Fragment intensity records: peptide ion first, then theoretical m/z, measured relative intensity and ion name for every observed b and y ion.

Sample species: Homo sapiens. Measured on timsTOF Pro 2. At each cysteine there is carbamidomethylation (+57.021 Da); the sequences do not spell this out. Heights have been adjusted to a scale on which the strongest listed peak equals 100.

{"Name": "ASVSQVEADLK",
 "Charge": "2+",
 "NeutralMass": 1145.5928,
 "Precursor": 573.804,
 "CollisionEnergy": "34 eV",
 "mass": [260.20, 375.22, 446.26, 572.30, 575.30, 674.37, 701.35, 802.43, 889.46, 988.53],
 "intensity": [100, 44, 84, 50, 97, 65, 42, 35, 82, 49],
 "ion": ["y2", "y3", "y4", "b6", "y5", "y6", "b7", "y7", "y8", "y9"]}

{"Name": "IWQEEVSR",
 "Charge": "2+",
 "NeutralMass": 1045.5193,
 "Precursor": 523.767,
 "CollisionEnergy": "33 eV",
 "mass": [361.22, 428.23, 490.26, 619.30, 747.36, 933.44],
 "intensity": [82, 53, 63, 29, 100, 54],
 "ion": ["y3", "b3", "y4", "y5", "y6", "y7"]}

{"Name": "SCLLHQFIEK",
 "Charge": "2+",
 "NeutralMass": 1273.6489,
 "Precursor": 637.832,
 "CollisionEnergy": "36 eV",
 "mass": [361.15, 474.24, 536.31, 611.30, 664.37, 739.36, 801.43, 886.42, 914.51, 999.51, 1027.59, 1187.62],
 "intensity": [53, 89, 60, 70, 12, 66, 91, 40, 100, 47, 36, 18],
 "ion": ["b3", "b4", "y4", "b5", "y5", "b6", "y6", "b7", "y7", "b8", "y8", "y9"]}

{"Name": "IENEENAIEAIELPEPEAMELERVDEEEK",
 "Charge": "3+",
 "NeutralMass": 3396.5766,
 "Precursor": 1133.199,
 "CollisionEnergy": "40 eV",
 "mass": [486.22, 729.30, 800.34, 913.43, 965.44, 1086.50, 1178.56, 1226.59, 1243.09, 1335.15, 1355.63, 1468.72, 1606.73],
 "intensity": [46, 51, 46, 41, 65, 74, 87, 62, 24, 24, 11, 11, 100],
 "ion": ["b4", "b6", "b7", "b8", "y16++", "y18++", "y20++", "b11", "y21++", "y23++", "b12", "b13", "y13"]}

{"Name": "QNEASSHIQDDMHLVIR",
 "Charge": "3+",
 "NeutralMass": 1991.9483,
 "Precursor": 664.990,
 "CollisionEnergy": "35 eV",
 "mass": [319.21, 372.15, 384.73, 387.27, 442.24, 499.76, 500.36, 563.79, 620.33, 637.41, 688.86, 732.37, 754.31, 768.45, 775.89, 811.41, 875.93, 883.48, 932.95, 998.51, 1110.48, 1126.57, 1225.51, 1239.65, 1463.74],
 "intensity": [100, 27, 42, 49, 23, 46, 94, 17, 74, 71, 51, 40, 24, 21, 48, 36, 48, 21, 33, 20, 13, 39, 20, 20, 29],
 "ion": ["y5++", "b3", "y6++", "y3", "y7++", "y8++", "y4", "y9++", "y10++", "y5", "y11++", "y12++", "b7", "y6", "y13++", "y14++", "y15++", "y7", "y16++", "y8", "b10", "y9", "b11", "y10", "y12"]}